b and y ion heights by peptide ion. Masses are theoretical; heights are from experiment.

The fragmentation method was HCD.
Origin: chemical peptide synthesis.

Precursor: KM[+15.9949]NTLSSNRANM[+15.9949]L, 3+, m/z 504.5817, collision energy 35
Peak: 132.10, Intensity: 18 <y1>
Peak: 246.12, Intensity: 5 <b4++>
Peak: 276.14, Intensity: 8 <b2>
Peak: 279.14, Intensity: 9 <y2>
Peak: 302.66, Intensity: 2 <b5++>
Peak: 346.18, Intensity: 7 <b6++>
Peak: 390.18, Intensity: 5 <b3>
Peak: 393.18, Intensity: 3 <y3>
Peak: 491.23, Intensity: 70 <b4>
Peak: 511.26, Intensity: 2 <y9++>
Peak: 524.76, Intensity: 10 <b9++>
Peak: 560.28, Intensity: 12 <b10++>
Peak: 604.31, Intensity: 16 <b5>
Peak: 617.30, Intensity: 100 <b11++>
Peak: 618.80, Intensity: 3 <y11++>
Peak: 620.32, Intensity: 8 <y5>
Peak: 690.82, Intensity: 15 <b12++>
Peak: 734.36, Intensity: 8 <y6>
Peak: 821.39, Intensity: 10 <y7>
Peak: 892.42, Intensity: 3 <b8>
Peak: 908.43, Intensity: 25 <y8>

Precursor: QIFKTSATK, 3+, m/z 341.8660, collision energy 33
Peak: 147.11, Intensity: 80 <y1>
Peak: 242.15, Intensity: 3 <b2>
Peak: 248.16, Intensity: 97 <y2>
Peak: 318.19, Intensity: 10 <y6++>
Peak: 319.20, Intensity: 50 <y3>
Peak: 389.22, Intensity: 4 <b3>
Peak: 391.72, Intensity: 10 <y7++>
Peak: 406.23, Intensity: 69 <y4>
Peak: 507.28, Intensity: 100 <y5>
Peak: 635.37, Intensity: 30 <y6>
Peak: 782.44, Intensity: 7 <y7>

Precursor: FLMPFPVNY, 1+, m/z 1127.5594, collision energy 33
Peak: 182.08, Intensity: 2 <y1>
Peak: 261.16, Intensity: 25 <b2>
Peak: 296.12, Intensity: 43 <y2>
Peak: 392.20, Intensity: 13 <b3>
Peak: 395.19, Intensity: 4 <y3>
Peak: 489.25, Intensity: 6 <b4>
Peak: 492.25, Intensity: 100 <y4>
Peak: 636.32, Intensity: 2 <b5>
Peak: 639.31, Intensity: 12 <y5>
Peak: 736.37, Intensity: 25 <y6>
Peak: 832.44, Intensity: 1 <b7>
Peak: 867.41, Intensity: 6 <y7>

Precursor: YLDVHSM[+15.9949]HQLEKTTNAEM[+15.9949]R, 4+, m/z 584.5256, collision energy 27
Peak: 175.12, Intensity: 3 <y1>
Peak: 277.15, Intensity: 19 <b2>
Peak: 322.15, Intensity: 6 <y2>
Peak: 392.18, Intensity: 11 <b3>
Peak: 451.20, Intensity: 3 <y3>
Peak: 483.74, Intensity: 3 <y8++>
Peak: 491.91, Intensity: 3 <y12+++>
Peak: 522.23, Intensity: 11 <y4>
Peak: 548.26, Intensity: 3 <y9++>
Peak: 564.25, Intensity: 15 <b9++>
Peak: 567.28, Intensity: 11 <b14+++>
Peak: 569.93, Intensity: 8 <y14+++>
Peak: 604.80, Intensity: 11 <y10++>
Peak: 605.29, Intensity: 8 <b15+++>
Peak: 615.62, Intensity: 21 <y15+++>
Peak: 628.31, Intensity: 8 <b5>
Peak: 636.28, Intensity: 8 <y5>
Peak: 648.64, Intensity: 15 <y16+++>
Peak: 668.83, Intensity: 8 <y11++>
Peak: 686.98, Intensity: 100 <y17+++>
Peak: 724.68, Intensity: 32 <y18+++>
Peak: 737.32, Intensity: 10 <y6>
Peak: 749.36, Intensity: 5 <b12++>
Peak: 838.37, Intensity: 10 <y7>
Peak: 854.39, Intensity: 8 <y14++>
Peak: 907.43, Intensity: 3 <b15++>
Peak: 922.92, Intensity: 5 <y15++>

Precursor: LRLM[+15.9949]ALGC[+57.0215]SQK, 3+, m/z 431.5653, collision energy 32
Peak: 147.11, Intensity: 10 <y1>
Peak: 192.14, Intensity: 1 <b3++>
Peak: 261.62, Intensity: 2 <y4++>
Peak: 265.66, Intensity: 19 <b4++>
Peak: 270.19, Intensity: 8 <b2>
Peak: 275.17, Intensity: 7 <y2>
Peak: 301.18, Intensity: 7 <b5++>
Peak: 362.20, Intensity: 21 <y3>
Peak: 383.28, Intensity: 17 <b3>
Peak: 522.23, Intensity: 10 <y4>
Peak: 530.31, Intensity: 32 <b4>
Peak: 579.26, Intensity: 100 <y5>
Peak: 590.30, Intensity: 3 <y10++>
Peak: 601.35, Intensity: 69 <b5>
Peak: 692.34, Intensity: 12 <y6>
Peak: 714.43, Intensity: 2 <b6>
Peak: 763.38, Intensity: 5 <y7>
Peak: 771.45, Intensity: 1 <b7>

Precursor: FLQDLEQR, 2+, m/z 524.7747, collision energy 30
Peak: 175.12, Intensity: 6 <y1>
Peak: 261.16, Intensity: 19 <b2>
Peak: 273.16, Intensity: 1 <y4++>
Peak: 303.18, Intensity: 15 <y2>
Peak: 389.22, Intensity: 4 <b3>
Peak: 394.70, Intensity: 7 <y6++>
Peak: 432.22, Intensity: 14 <y3>
Peak: 451.24, Intensity: 4 <y7++>
Peak: 504.25, Intensity: 2 <b4>
Peak: 545.30, Intensity: 24 <y4>
Peak: 660.33, Intensity: 57 <y5>
Peak: 788.39, Intensity: 100 <y6>
Peak: 901.47, Intensity: 13 <y7>

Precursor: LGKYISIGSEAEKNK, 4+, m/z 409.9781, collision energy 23
Peak: 147.11, Intensity: 10 <y1>
Peak: 171.11, Intensity: 5 <b2>
Peak: 261.16, Intensity: 3 <y2>
Peak: 288.18, Intensity: 2 <b5++>
Peak: 295.17, Intensity: 3 <y5++>
Peak: 299.21, Intensity: 2 <b3>
Peak: 325.84, Intensity: 7 <y9+++>
Peak: 331.70, Intensity: 4 <b6++>
Peak: 354.85, Intensity: 3 <y10+++>
Peak: 388.24, Intensity: 4 <b7++>
Peak: 389.25, Intensity: 6 <y3>
Peak: 403.21, Intensity: 8 <y7++>
Peak: 431.72, Intensity: 100 <y8++>
Peak: 462.27, Intensity: 8 <b4>
Peak: 488.26, Intensity: 33 <y9++>
Peak: 489.60, Intensity: 4 <y13+++>
Peak: 508.61, Intensity: 68 <y14+++>
Peak: 518.29, Intensity: 5 <y4>
Peak: 531.77, Intensity: 40 <y10++>
Peak: 575.36, Intensity: 5 <b5>
Peak: 588.32, Intensity: 4 <y11++>
Peak: 589.33, Intensity: 8 <y5>
Peak: 662.39, Intensity: 15 <b6>
Peak: 669.85, Intensity: 14 <y12++>
Peak: 718.37, Intensity: 3 <y6>
Peak: 805.41, Intensity: 2 <y7>
Peak: 862.43, Intensity: 7 <y8>

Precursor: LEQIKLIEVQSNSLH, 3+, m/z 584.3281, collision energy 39
Peak: 156.08, Intensity: 100 <y1>
Peak: 243.13, Intensity: 26 <b2>
Peak: 269.16, Intensity: 14 <y2>
Peak: 356.19, Intensity: 10 <y3>
Peak: 371.19, Intensity: 33 <b3>
Peak: 470.24, Intensity: 7 <y4>
Peak: 557.27, Intensity: 23 <y5>
Peak: 612.37, Intensity: 6 <b5>
Peak: 634.35, Intensity: 1 <y11++>
Peak: 685.33, Intensity: 6 <y6>
Peak: 725.46, Intensity: 15 <b6>
Peak: 784.39, Intensity: 6 <y7>
Peak: 838.54, Intensity: 3 <b7>
Peak: 913.44, Intensity: 4 <y8>
Peak: 967.58, Intensity: 4 <b8>
Peak: 1026.52, Intensity: 3 <y9>
Peak: 1139.61, Intensity: 2 <y10>

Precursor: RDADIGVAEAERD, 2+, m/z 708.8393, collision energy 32
Peak: 134.04, Intensity: 2 <y1>
Peak: 272.14, Intensity: 15 <b2>
Peak: 290.15, Intensity: 22 <y2>
Peak: 343.17, Intensity: 3 <b3>
Peak: 364.19, Intensity: 2 <b7++>
Peak: 399.71, Intensity: 5 <b8++>
Peak: 458.20, Intensity: 100 <b4>
Peak: 464.23, Intensity: 4 <b9++>
Peak: 490.23, Intensity: 35 <y4>
Peak: 571.28, Intensity: 7 <b5>
Peak: 619.27, Intensity: 3 <y5>
Peak: 628.30, Intensity: 15 <b6>
Peak: 642.32, Intensity: 53 <b12++>
Peak: 690.31, Intensity: 9 <y6>
Peak: 727.37, Intensity: 21 <b7>
Peak: 789.37, Intensity: 4 <y7>
Peak: 798.41, Intensity: 13 <b8>
Peak: 846.40, Intensity: 14 <y8>
Peak: 927.45, Intensity: 31 <b9>
Peak: 959.48, Intensity: 86 <y9>
Peak: 998.49, Intensity: 8 <b10>
Peak: 1074.51, Intensity: 5 <y10>
Peak: 1127.53, Intensity: 19 <b11>
Peak: 1145.54, Intensity: 18 <y11>
Peak: 1260.57, Intensity: 12 <y12>

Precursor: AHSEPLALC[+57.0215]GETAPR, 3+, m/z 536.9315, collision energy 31
Peak: 175.12, Intensity: 5 <y1>
Peak: 209.10, Intensity: 9 <b2>
Peak: 261.62, Intensity: 2 <b5++>
Peak: 272.17, Intensity: 15 <y2>
Peak: 296.14, Intensity: 3 <b3>
Peak: 318.16, Intensity: 3 <b6++>
Peak: 343.21, Intensity: 15 <y3>
Peak: 353.68, Intensity: 12 <b7++>
Peak: 395.68, Intensity: 18 <y7++>
Peak: 410.22, Intensity: 5 <b8++>
Peak: 425.18, Intensity: 21 <b4>
Peak: 444.26, Intensity: 37 <y4>
Peak: 452.22, Intensity: 5 <y8++>
Peak: 522.23, Intensity: 9 <b5>
Peak: 573.30, Intensity: 16 <y5>
Peak: 630.32, Intensity: 100 <y6>
Peak: 635.31, Intensity: 28 <b6>
Peak: 706.35, Intensity: 77 <b7>
Peak: 790.35, Intensity: 77 <y7>
Peak: 819.44, Intensity: 29 <b8>
Peak: 903.44, Intensity: 16 <y8>
Peak: 974.47, Intensity: 6 <y9>
Peak: 979.47, Intensity: 2 <b9>

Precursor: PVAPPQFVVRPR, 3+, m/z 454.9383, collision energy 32
Peak: 175.12, Intensity: 5 <y1>
Peak: 197.13, Intensity: 30 <b2>
Peak: 268.17, Intensity: 9 <b3>
Peak: 272.17, Intensity: 4 <y2>
Peak: 365.22, Intensity: 1 <b4>
Peak: 428.27, Intensity: 1 <y3>
Peak: 451.27, Intensity: 5 <y7++>
Peak: 499.80, Intensity: 43 <y8++>
Peak: 527.34, Intensity: 4 <y4>
Peak: 548.32, Intensity: 100 <y9++>
Peak: 583.84, Intensity: 91 <y10++>
Peak: 626.41, Intensity: 3 <y5>
Peak: 633.38, Intensity: 27 <y11++>
Peak: 773.48, Intensity: 4 <y6>
Peak: 901.54, Intensity: 3 <y7>
Peak: 998.59, Intensity: 14 <y8>

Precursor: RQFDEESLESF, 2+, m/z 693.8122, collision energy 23
Peak: 166.09, Intensity: 30 <y1>
Peak: 253.12, Intensity: 83 <y2>
Peak: 285.17, Intensity: 2 <b2>
Peak: 382.16, Intensity: 12 <y3>
Peak: 432.24, Intensity: 2 <b3>
Peak: 446.69, Intensity: 6 <b7++>
Peak: 495.24, Intensity: 3 <y4>
Peak: 503.24, Intensity: 12 <b8++>
Peak: 547.26, Intensity: 5 <b4>
Peak: 567.76, Intensity: 39 <b9++>
Peak: 582.28, Intensity: 3 <y5>
Peak: 611.27, Intensity: 27 <b10++>
Peak: 676.30, Intensity: 9 <b5>
Peak: 711.32, Intensity: 1 <y6>
Peak: 805.35, Intensity: 19 <b6>
Peak: 892.38, Intensity: 34 <b7>
Peak: 1005.46, Intensity: 60 <b8>
Peak: 1134.51, Intensity: 100 <b9>
Peak: 1221.54, Intensity: 16 <b10>

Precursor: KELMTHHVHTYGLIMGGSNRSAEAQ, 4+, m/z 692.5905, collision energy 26
Peak: 147.08, Intensity: 83 <y1>
Peak: 218.11, Intensity: 42 <y2>
Peak: 478.90, Intensity: 6 <b12+++>
Peak: 516.60, Intensity: 11 <b13+++>
Peak: 554.29, Intensity: 8 <b14+++>
Peak: 557.28, Intensity: 11 <b9++>
Peak: 607.81, Intensity: 6 <b10++>
Peak: 616.98, Intensity: 6 <b16+++>
Peak: 661.33, Intensity: 6 <y6>
Peak: 689.34, Intensity: 11 <b11++>
Peak: 717.85, Intensity: 28 <b12++>
Peak: 755.05, Intensity: 6 <b20+++>
Peak: 774.39, Intensity: 100 <b13++>
Peak: 784.06, Intensity: 6 <b21+++>
Peak: 807.74, Intensity: 11 <b22+++>
Peak: 830.94, Intensity: 89 <b14++>
Peak: 850.75, Intensity: 81 <b23+++>
Peak: 874.43, Intensity: 61 <b24+++>
Peak: 880.42, Intensity: 6 <y24+++>
Peak: 896.46, Intensity: 22 <b15++>
Peak: 919.42, Intensity: 11 <y9>
Peak: 976.44, Intensity: 39 <y10>
Peak: 1107.48, Intensity: 11 <y11>

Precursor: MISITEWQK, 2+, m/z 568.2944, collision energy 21
Peak: 147.11, Intensity: 3 <y1>
Peak: 245.13, Intensity: 42 <b2>
Peak: 275.17, Intensity: 1 <y2>
Peak: 332.16, Intensity: 7 <b3>
Peak: 445.25, Intensity: 2 <b4>
Peak: 446.23, Intensity: 2 <y7++>
Peak: 461.25, Intensity: 3 <y3>
Peak: 502.77, Intensity: 3 <y8++>
Peak: 546.30, Intensity: 1 <b5>
Peak: 590.29, Intensity: 5 <y4>
Peak: 691.34, Intensity: 18 <y5>
Peak: 804.43, Intensity: 9 <y6>
Peak: 891.46, Intensity: 100 <y7>
Peak: 989.48, Intensity: 2 <b8>
Peak: 1004.54, Intensity: 8 <y8>